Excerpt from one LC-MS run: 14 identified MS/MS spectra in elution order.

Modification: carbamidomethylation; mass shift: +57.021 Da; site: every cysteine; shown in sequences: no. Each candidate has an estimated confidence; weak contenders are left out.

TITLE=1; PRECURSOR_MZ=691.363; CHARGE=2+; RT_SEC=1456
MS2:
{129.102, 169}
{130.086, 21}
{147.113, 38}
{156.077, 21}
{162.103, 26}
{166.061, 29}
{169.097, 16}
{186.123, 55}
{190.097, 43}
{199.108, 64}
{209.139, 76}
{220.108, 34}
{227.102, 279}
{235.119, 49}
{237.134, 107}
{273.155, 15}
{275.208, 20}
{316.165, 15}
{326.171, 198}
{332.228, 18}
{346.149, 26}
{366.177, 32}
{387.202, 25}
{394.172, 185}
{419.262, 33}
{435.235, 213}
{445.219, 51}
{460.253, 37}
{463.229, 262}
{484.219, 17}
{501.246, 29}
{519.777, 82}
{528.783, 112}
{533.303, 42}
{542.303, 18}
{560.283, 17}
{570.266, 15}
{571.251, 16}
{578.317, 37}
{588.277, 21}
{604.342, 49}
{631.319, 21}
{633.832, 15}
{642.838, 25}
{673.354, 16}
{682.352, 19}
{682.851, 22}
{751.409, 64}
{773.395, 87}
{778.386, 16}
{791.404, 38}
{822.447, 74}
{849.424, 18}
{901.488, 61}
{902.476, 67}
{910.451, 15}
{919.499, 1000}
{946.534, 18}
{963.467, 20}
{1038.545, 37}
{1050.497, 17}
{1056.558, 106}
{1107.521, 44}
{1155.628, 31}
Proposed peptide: PEVHPAFANSGKK 99%
Theoretical neutral mass: 1380.7150 Da
Explained intensity: 86%
Residues the ladder does not order: none
Fragment annotation: 147.113: y1, 275.208: y2, 332.228: y3, 419.262: y4, 533.303: y5, 604.342: y6, 751.409: y7, 822.447: y8, 919.499: y9, 460.253: y9++, 1056.558: y10, 528.783: y10++, 1155.628: y11, 578.317: y11++, 642.838: y12++, 227.102: b2, 326.171: b3, 463.229: b4, 560.283: b5, 631.319: b6, 316.165: b6++, 778.386: b7, 849.424: b8, 963.467: b9, 1050.497: b10, 1107.521: b11, 129.102: y1-H2O, 130.086: y1-NH3, 901.488: y9-H2O, 902.476: y9-NH3, 1038.545: y10-H2O, 519.777: y10-H2O++, 633.832: y12-H2O++, 445.219: b4-H2O, 199.108: a2, 435.235: a4, 682.851: precursor-NH3++, 169.097: PA internal, 186.123: GK internal, 209.139: VH-CO internal, 235.119: HP internal, 237.134: VH internal, 273.155: SGK internal, 366.177: EVH internal, 387.202: PAFA internal, 501.246: PAFAN internal, 588.277: PAFANS internal

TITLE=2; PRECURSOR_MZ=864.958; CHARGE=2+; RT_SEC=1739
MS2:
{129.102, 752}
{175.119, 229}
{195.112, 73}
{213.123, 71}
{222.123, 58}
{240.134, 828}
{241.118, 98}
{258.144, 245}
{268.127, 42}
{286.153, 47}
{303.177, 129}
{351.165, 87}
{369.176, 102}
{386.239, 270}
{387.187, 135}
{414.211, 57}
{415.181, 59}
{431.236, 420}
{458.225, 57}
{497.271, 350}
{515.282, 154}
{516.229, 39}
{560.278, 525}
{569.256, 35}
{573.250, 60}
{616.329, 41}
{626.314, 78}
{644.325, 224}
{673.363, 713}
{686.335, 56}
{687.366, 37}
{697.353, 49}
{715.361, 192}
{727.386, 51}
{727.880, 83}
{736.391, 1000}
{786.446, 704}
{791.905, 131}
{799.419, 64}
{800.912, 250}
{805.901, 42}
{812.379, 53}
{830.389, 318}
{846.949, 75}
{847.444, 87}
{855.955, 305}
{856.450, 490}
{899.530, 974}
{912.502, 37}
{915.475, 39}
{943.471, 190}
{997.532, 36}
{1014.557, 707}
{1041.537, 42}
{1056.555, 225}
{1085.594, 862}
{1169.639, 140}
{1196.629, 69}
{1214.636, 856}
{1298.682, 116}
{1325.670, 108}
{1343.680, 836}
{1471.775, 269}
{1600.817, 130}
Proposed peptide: KEKEEADLLLEQQR 99%
Theoretical neutral mass: 1727.9054 Da
Explained intensity: 89%
Residues the ladder does not order: none
Fragment annotation: 175.119: y1, 303.177: y2, 431.236: y3, 560.278: y4, 673.363: y5, 786.446: y6, 899.530: y7, 1014.557: y8, 1085.594: y9, 1214.636: y10, 1343.680: y11, 1471.775: y12, 736.391: y12++, 1600.817: y13, 800.912: y13++, 258.144: b2, 386.239: b3, 515.282: b4, 644.325: b5, 715.361: b6, 830.389: b7, 943.471: b8, 1056.555: b9, 1169.639: b10, 1298.682: b11, 286.153: y2-NH3, 414.211: y3-NH3, 997.532: y8-NH3, 1196.629: y10-H2O, 1325.670: y11-H2O, 727.386: y12-H2O++, 727.880: y12-NH3++, 791.905: y13-H2O++, 240.134: b2-H2O, 241.118: b2-NH3, 497.271: b4-H2O, 626.314: b5-H2O, 697.353: b6-H2O, 812.379: b7-H2O, 616.329: a5, 687.366: a6, 915.475: a8, 855.955: precursor-H2O++, 856.450: precursor-NH3++, 369.176: EKE-H2O internal, 387.187: EKE internal, 458.225: KEEA internal, 516.229: EKEE internal

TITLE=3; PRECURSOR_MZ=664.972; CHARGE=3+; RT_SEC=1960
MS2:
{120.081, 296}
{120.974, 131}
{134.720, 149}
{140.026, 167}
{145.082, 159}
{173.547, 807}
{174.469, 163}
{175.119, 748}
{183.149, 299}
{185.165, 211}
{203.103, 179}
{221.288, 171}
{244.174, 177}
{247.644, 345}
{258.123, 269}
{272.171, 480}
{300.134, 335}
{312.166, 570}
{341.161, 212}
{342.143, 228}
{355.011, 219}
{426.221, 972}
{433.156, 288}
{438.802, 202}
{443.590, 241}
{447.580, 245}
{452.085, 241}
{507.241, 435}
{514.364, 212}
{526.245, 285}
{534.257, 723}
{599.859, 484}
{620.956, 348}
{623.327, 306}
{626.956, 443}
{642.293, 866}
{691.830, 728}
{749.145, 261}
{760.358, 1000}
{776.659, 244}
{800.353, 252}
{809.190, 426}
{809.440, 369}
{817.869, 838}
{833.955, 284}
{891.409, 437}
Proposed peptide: NPFDHVTDTDIDEYRR 99%
Theoretical neutral mass: 1991.8973 Da
Explained intensity: 52%
Residues the ladder does not order: T7-D8, T9-D10, I11-D12, Y14-R15
Fragment annotation: 175.119: y1, 247.644: y3++, 623.327: y4, 312.166: y4++, 426.221: y6++, 534.257: y8++, 642.293: y10++, 691.830: y11++, 760.358: y12++, 817.869: y13++, 891.409: y14++, 626.956: y15+++, 341.161: b3-H2O, 342.143: b3-NH3, 433.156: TDTD internal, 120.081: F immonium

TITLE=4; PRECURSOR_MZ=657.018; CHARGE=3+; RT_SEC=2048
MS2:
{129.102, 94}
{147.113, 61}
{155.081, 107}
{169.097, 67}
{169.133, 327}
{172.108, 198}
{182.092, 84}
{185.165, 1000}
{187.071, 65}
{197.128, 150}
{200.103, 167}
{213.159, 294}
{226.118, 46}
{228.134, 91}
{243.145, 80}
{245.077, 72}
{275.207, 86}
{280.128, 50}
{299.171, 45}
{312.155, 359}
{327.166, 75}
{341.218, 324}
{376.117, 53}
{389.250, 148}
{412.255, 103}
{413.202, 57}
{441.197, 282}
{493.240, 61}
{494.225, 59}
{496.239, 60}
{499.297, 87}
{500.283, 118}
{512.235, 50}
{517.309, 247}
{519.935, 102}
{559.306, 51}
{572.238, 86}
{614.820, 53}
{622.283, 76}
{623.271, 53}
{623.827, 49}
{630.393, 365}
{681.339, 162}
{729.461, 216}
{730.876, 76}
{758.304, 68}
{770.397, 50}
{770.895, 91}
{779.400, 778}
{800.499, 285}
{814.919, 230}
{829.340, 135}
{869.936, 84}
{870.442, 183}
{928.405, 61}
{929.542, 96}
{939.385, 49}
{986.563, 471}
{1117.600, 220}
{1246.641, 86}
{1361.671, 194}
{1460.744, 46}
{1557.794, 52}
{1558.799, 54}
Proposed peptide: LVQAPVDEMGEAVIQNKK 99%
Theoretical neutral mass: 1968.0350 Da
Explained intensity: 88%
Residues the ladder does not order: L1-V2
Fragment annotation: 147.113: y1, 275.207: y2, 389.250: y3, 517.309: y4, 630.393: y5, 729.461: y6, 800.499: y7, 929.542: y8, 986.563: y9, 1117.600: y10, 559.306: y10++, 1246.641: y11, 623.827: y11++, 1361.671: y12, 681.339: y12++, 1460.744: y13, 730.876: y13++, 1557.794: y14, 779.400: y14++, 814.919: y15++, 213.159: b2, 341.218: b3, 412.255: b4, 129.102: y1-H2O, 499.297: y4-H2O, 500.283: y4-NH3, 614.820: y11-H2O++, 770.397: y14-H2O++, 869.936: y16-H2O++, 870.442: y16-NH3++, 185.165: a2, 169.097: AP internal, 169.133: PV-CO internal, 172.108: QA-CO internal, 187.071: GE internal, 197.128: PV internal, 200.103: QA internal, 228.134: VQ internal, 243.145: NK internal, 245.077: DE internal, 299.171: VQA internal, 312.155: PVD internal, 376.117: DEM internal, 441.197: PVDE internal, 572.238: PVDEM internal, 770.895: y14-H2O++ iso1, 1558.799: y14 iso1

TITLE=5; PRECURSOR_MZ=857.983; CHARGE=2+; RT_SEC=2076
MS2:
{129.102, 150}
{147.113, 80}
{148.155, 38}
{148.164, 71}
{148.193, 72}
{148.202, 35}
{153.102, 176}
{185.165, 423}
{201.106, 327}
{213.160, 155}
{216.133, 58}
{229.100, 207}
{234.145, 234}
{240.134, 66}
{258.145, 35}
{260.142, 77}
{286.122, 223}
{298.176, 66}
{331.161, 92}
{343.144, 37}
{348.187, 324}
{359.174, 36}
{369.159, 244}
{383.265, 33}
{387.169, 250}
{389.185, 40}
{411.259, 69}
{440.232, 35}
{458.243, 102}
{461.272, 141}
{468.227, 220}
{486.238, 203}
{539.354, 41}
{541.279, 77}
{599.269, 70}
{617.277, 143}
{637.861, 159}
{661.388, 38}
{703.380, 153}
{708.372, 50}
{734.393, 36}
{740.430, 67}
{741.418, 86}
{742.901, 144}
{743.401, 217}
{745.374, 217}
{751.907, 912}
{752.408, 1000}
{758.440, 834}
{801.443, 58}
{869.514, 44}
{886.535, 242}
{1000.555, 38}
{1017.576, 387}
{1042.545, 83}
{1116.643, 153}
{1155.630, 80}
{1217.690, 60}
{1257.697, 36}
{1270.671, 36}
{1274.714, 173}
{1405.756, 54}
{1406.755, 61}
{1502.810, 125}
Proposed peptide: IVPMGTVMKPSIINSK 99%
Theoretical neutral mass: 1713.9521 Da
Explained intensity: 82%
Residues the ladder does not order: S11-I12
Fragment annotation: 147.113: y1, 234.145: y2, 348.187: y3, 461.272: y4, 661.388: y6, 758.440: y7, 886.535: y8, 1017.576: y9, 1116.643: y10, 1217.690: y11, 1274.714: y12, 637.861: y12++, 1405.756: y13, 703.380: y13++, 1502.810: y14, 751.907: y14++, 801.443: y15++, 213.160: b2, 741.418: b14++, 129.102: y1-H2O, 216.133: y2-H2O, 331.161: y3-NH3, 740.430: y7-H2O, 869.514: y8-NH3, 1000.555: y9-NH3, 1257.697: y12-NH3, 742.901: y14-H2O++, 185.165: a2, 201.106: PM-CO internal, 229.100: PM internal, 240.134: GTV-H2O internal, 258.145: GTV internal, 260.142: MK internal, 286.122: PMG internal, 298.176: PSI internal, 387.169: PMGT internal, 389.185: MGTV internal, 411.259: PSII internal, 486.238: PMGTV internal, 617.277: PMGTVM internal, 743.401: y14-H2O++ iso1, 752.408: y14++ iso1, 1406.755: y13 iso1

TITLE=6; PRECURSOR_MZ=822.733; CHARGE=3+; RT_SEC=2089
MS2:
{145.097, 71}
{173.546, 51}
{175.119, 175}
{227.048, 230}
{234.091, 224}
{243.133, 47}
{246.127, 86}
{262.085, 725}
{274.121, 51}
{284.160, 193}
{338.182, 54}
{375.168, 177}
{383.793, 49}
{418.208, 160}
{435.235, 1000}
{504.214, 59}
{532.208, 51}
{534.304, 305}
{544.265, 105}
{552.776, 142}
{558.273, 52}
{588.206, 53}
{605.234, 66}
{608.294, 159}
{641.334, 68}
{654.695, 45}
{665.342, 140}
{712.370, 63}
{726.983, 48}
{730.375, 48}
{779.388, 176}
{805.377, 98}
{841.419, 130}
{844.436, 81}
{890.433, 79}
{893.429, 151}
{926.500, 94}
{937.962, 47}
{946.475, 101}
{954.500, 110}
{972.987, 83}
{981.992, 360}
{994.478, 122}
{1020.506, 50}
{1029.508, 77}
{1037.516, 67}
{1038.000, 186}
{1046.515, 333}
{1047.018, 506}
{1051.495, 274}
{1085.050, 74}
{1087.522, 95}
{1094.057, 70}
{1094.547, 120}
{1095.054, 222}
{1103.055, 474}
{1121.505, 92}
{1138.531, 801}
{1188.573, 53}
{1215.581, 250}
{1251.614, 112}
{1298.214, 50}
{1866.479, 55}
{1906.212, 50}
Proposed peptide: TCLEALRENQISGTNNMVPYR 99%
Theoretical neutral mass: 2465.1791 Da
Explained intensity: 79%
Residues the ladder does not order: T1-C2, L6-R7, E8-N9
Fragment annotation: 175.119: y1, 338.182: y2, 435.235: y3, 534.304: y4, 665.342: y5, 779.388: y6, 893.429: y7, 994.478: y8, 1051.495: y9, 1138.531: y10, 1251.614: y11, 946.475: y16++, 981.992: y17++, 1046.515: y18++, 1103.055: y19++, 262.085: b2, 375.168: b3, 504.214: b4, 844.436: b7, 1087.522: b9, 544.265: b9++, 1215.581: b10, 608.294: b10++, 418.208: y3-NH3, 1121.505: y10-NH3, 937.962: y16-NH3++, 972.987: y17-H2O++, 1037.516: y18-H2O++, 1038.000: y18-NH3++, 1094.057: y19-H2O++, 1094.547: y19-NH3++, 234.091: a2, 243.133: LE internal, 246.127: CL-CO internal, 274.121: CL internal, 1047.018: y18++ iso1, 1095.054: y19-NH3++ iso1

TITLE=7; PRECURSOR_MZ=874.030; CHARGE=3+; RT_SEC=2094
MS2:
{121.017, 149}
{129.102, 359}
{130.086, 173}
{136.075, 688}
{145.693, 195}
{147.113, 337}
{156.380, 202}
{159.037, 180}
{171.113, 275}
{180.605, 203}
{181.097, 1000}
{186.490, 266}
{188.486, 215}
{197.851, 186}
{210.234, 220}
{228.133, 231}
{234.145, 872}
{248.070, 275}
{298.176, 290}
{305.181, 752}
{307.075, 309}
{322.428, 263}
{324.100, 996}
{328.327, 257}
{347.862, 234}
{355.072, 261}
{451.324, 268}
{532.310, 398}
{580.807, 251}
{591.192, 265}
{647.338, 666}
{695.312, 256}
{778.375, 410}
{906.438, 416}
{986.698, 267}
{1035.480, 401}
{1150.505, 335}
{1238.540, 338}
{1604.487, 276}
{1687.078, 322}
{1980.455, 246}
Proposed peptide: YCPSIAAGGVSCCSDEQMDNLASK 90%
Theoretical neutral mass: 2619.0710 Da
Explained intensity: 52%
Residues the ladder does not order: Y1-C2, P3-S14, N20-L21
Fragment annotation: 147.113: y1, 234.145: y2, 305.181: y3, 532.310: y5, 647.338: y6, 778.375: y7, 906.438: y8, 1035.480: y9, 1150.505: y10, 324.100: b2, 129.102: y1-H2O, 130.086: y1-NH3, 228.133: NL internal, 248.070: SC internal, 298.176: PSI internal, 136.075: Y immonium

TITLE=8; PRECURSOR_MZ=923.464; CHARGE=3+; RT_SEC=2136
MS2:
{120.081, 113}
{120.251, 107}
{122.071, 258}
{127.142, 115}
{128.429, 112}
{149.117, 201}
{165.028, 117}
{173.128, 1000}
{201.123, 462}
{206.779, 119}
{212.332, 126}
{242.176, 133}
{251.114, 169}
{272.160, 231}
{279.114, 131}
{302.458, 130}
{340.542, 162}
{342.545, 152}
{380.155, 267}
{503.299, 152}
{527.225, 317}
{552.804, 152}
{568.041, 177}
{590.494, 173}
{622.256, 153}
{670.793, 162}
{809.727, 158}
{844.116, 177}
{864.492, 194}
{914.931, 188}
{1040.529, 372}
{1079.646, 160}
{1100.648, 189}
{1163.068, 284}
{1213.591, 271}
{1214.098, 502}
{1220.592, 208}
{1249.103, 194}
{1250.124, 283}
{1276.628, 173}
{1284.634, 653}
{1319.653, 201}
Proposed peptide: TVAATNMNETSSRSHAVFTIVFTQR 90%
Theoretical neutral mass: 2767.3712 Da
Explained intensity: 45%
Protein match: Kinesin-like protein KIF1C (KIF1C, O43896)
Protein positions: 204-228
Residues the ladder does not order: T1-V2, N6-M7, N8-F18, T19-R25
Fragment annotation: 864.492: y7, 1040.529: y18++, 1163.068: y20++, 1213.591: y21++, 1249.103: y22++, 1284.634: y23++, 201.123: b2, 272.160: b3, 173.128: a2, 120.081: F immonium, 1214.098: y21++ iso1

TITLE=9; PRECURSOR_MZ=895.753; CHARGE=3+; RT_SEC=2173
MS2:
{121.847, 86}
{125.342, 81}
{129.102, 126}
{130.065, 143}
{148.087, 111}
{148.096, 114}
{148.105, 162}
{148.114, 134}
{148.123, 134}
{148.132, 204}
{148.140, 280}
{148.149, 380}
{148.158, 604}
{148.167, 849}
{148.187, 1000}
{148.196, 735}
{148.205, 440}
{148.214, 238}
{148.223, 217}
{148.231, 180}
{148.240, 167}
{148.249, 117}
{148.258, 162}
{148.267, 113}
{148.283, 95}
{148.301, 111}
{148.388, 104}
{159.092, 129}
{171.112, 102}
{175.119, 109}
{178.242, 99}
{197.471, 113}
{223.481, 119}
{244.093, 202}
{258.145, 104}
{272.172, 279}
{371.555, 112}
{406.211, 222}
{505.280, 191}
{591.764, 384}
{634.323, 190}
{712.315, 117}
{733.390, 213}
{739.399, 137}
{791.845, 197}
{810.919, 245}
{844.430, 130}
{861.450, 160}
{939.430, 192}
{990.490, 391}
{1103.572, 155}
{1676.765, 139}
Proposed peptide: DKEMHAQVQDVGEDLEQVEVMQK 90%
Theoretical neutral mass: 2684.2422 Da
Explained intensity: 23%
Residues the ladder does not order: D1-V8, Q9-D10, V11-D14, M21-K23
Fragment annotation: 406.211: y3, 505.280: y4, 634.323: y5, 733.390: y6, 861.450: y7, 990.490: y8, 1103.572: y9, 939.430: b8, 591.764: b10++, 791.845: b14++, 129.102: y1-H2O, 258.145: y2-NH3, 844.430: y7-NH3

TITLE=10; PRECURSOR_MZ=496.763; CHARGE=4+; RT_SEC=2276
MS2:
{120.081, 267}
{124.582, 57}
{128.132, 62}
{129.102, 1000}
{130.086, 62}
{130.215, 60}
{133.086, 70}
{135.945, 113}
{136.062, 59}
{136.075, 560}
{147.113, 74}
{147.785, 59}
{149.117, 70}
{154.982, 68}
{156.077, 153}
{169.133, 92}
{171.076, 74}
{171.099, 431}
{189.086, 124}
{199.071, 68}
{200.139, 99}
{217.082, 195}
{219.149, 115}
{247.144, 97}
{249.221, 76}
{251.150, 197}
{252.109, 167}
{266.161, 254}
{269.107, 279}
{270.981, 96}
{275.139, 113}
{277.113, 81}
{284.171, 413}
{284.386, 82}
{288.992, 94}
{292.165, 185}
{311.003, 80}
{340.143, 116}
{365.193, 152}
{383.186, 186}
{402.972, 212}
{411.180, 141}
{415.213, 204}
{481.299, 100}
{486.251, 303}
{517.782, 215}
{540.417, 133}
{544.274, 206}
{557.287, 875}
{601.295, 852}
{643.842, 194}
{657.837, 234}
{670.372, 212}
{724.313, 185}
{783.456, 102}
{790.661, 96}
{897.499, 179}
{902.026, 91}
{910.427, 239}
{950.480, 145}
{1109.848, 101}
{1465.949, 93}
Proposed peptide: YKSESEILHNILAAMHK 99%
Theoretical neutral mass: 1983.0248 Da
Explained intensity: 67%
Residues the ladder does not order: Y1-K2, S3-E6
Fragment annotation: 147.113: y1, 284.171: y2, 415.213: y3, 486.251: y4, 557.287: y5, 670.372: y6, 783.456: y7, 897.499: y8, 517.782: y9++, 292.165: b2, 724.313: b6, 950.480: b8, 544.274: b9++, 601.295: b10++, 657.837: b11++, 129.102: y1-H2O, 130.086: y1-NH3, 266.161: y2-H2O, 275.139: b2-NH3, 189.086: SE-CO internal, 199.071: SE-H2O internal, 217.082: SE internal, 251.150: LH internal, 252.109: HN internal, 269.107: MH internal, 340.143: AMH internal, 365.193: LHN internal, 411.180: AAMH internal, 136.075: Y immonium

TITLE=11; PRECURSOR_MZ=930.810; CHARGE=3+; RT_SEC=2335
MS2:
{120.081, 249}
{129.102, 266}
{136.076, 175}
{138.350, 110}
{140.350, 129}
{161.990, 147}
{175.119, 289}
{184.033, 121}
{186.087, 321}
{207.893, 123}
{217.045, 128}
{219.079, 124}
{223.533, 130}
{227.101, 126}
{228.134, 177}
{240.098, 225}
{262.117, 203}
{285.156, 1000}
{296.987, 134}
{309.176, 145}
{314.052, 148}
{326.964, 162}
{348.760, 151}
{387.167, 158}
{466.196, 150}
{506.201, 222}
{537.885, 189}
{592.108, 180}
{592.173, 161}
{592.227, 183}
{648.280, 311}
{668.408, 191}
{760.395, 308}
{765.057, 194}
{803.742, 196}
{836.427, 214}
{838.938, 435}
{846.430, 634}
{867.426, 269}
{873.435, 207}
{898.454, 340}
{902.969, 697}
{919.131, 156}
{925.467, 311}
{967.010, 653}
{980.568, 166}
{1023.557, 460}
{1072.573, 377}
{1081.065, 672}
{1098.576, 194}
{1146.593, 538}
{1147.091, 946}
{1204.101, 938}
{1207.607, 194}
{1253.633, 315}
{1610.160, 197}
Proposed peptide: VGQVDMDIKLTGQFIREQHCLFR 90%
Theoretical neutral mass: 2789.4105 Da
Explained intensity: 54%
Protein match: Kinesin-like protein KIF1C (KIF1C, O43896)
Protein positions: 525-547
Residues the ladder does not order: V1-Q3, T11-H19, C20-F22
Fragment annotation: 175.119: y1, 846.430: y13++, 902.969: y14++, 967.010: y15++, 1023.557: y16++, 1081.065: y17++, 1146.593: y18++, 1204.101: y19++, 1253.633: y20++, 285.156: b3, 1098.576: b19++, 1072.573: y17-NH3++, 129.102: a2, 186.087: GQ internal, 228.134: QV internal, 120.081: F immonium, 1147.091: y18++ iso1

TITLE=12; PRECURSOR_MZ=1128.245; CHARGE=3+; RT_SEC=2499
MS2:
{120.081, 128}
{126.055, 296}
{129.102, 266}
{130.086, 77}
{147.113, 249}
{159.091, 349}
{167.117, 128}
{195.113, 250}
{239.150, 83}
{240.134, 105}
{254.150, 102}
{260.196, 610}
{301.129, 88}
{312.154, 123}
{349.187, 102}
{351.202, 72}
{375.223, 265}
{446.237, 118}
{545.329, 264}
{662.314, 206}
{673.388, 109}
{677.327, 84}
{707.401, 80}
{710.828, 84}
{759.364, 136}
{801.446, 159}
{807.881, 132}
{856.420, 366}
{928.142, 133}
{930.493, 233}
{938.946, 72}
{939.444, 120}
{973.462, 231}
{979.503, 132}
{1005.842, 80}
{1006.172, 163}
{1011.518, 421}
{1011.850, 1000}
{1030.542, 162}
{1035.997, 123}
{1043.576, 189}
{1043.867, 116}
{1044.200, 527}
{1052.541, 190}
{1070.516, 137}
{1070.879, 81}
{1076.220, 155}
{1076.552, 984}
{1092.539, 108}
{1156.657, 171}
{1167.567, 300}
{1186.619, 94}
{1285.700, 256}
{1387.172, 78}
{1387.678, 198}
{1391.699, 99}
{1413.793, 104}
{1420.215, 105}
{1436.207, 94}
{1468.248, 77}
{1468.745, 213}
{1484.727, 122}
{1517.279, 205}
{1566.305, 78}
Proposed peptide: GVPPPPGPPSEPVDWNFAQKELLEQQGIDIK 99%
Theoretical neutral mass: 3381.7245 Da
Explained intensity: 38%
Protein match: Kinesin-like protein KIF1C (KIF1C, O43896)
Protein positions: 610-640
Residues the ladder does not order: G1-V2, P6-D14, W15-Q19, G27-I28
Fragment annotation: 147.113: y1, 260.196: y2, 375.223: y3, 545.329: y5, 673.388: y6, 801.446: y7, 930.493: y8, 1043.576: y9, 1156.657: y10, 1285.700: y11, 1413.793: y12, 707.401: y12++, 1030.542: y17++, 1468.248: y26++, 1043.867: y28+++, 1076.220: y29+++, 254.150: b3, 351.202: b4, 130.086: y1-NH3, 129.102: a2, 312.154: PVD internal, 349.187: PPPG internal, 446.237: PPPPG internal, 120.081: F immonium, 159.091: W immonium, 1468.745: y26++ iso1

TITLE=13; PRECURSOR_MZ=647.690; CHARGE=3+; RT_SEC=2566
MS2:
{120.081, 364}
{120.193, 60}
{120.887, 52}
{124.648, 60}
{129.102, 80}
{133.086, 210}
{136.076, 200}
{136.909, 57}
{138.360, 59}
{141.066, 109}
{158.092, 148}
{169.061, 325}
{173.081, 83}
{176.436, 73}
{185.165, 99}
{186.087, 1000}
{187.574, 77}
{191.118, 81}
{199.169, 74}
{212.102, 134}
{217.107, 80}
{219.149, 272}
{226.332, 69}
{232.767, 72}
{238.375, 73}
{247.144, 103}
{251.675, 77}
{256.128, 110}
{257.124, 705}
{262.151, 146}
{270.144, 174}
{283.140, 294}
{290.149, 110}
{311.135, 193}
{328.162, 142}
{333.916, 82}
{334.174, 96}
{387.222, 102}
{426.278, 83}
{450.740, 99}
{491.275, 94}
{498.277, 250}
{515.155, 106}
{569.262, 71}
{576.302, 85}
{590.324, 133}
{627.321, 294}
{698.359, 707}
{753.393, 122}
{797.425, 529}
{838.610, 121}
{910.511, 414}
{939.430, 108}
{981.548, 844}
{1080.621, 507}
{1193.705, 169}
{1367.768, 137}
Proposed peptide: ANAAFVSSLVALVAEHVSR 99%
Theoretical neutral mass: 1940.0480 Da
Explained intensity: 69%
Residues the ladder does not order: A1-N2, F5-V6, H16-V17, S18-R19
Fragment annotation: 262.151: y2, 498.277: y4, 627.321: y5, 698.359: y6, 797.425: y7, 910.511: y8, 981.548: y9, 491.275: y9++, 1080.621: y10, 1193.705: y11, 1367.768: y13, 186.087: b2, 257.124: b3, 328.162: b4, 169.061: b2-NH3, 311.135: b4-NH3, 158.092: a2, 219.149: FV-CO internal, 247.144: FV internal, 290.149: AAF internal, 334.174: FVS internal, 387.222: VSSL internal, 120.081: F immonium

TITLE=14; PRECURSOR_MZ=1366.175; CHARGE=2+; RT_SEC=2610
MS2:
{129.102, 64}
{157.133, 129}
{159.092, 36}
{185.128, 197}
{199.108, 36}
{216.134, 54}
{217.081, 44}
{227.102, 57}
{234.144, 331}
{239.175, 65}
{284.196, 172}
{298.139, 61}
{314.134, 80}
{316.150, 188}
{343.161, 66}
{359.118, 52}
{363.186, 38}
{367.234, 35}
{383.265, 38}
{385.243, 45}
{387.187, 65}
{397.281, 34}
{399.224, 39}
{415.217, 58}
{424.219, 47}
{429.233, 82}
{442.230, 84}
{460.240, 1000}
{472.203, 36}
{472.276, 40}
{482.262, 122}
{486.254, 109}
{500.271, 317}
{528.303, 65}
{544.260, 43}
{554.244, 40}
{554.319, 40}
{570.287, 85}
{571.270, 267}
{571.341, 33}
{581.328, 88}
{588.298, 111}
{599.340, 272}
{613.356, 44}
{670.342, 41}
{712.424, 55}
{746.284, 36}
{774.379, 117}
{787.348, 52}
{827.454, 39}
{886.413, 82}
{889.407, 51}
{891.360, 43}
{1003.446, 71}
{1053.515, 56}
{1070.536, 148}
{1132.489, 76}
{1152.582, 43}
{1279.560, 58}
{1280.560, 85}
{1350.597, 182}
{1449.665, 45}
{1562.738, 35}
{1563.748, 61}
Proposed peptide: AIVTDVLDNEVLVAFENDWQPESK 99%
Theoretical neutral mass: 2730.3388 Da
Explained intensity: 87%
Residues the ladder does not order: A1-I2, N9-E10, S23-K24
Fragment annotation: 234.144: y2, 363.186: y3, 460.240: y4, 588.298: y5, 774.379: y6, 889.407: y7, 1003.446: y8, 1132.489: y9, 1279.560: y10, 1350.597: y11, 1449.665: y12, 1562.738: y13, 185.128: b2, 284.196: b3, 385.243: b4, 500.271: b5, 599.340: b6, 712.424: b7, 827.454: b8, 1070.536: b10, 129.102: y1-H2O, 216.134: y2-H2O, 442.230: y4-H2O, 570.287: y5-H2O, 571.270: y5-NH3, 367.234: b4-H2O, 482.262: b5-H2O, 581.328: b6-H2O, 1053.515: b10-NH3, 1152.582: b11-NH3, 157.133: a2, 472.276: a5, 571.341: a6, 199.108: PE-CO internal, 217.081: TD internal, 227.102: PE internal, 298.139: VTD-H2O internal, 314.134: PES internal, 316.150: VTD internal, 343.161: LDN internal, 359.118: DNE internal, 383.265: VLVA internal, 415.217: VTDV internal, 429.233: IVTD internal, 472.203: LDNE internal, 159.092: W immonium, 1280.560: y10 iso1, 1563.748: y13 iso1

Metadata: Digestion of the proteins employed trypsin. Note that the instrument was Orbitrap Fusion.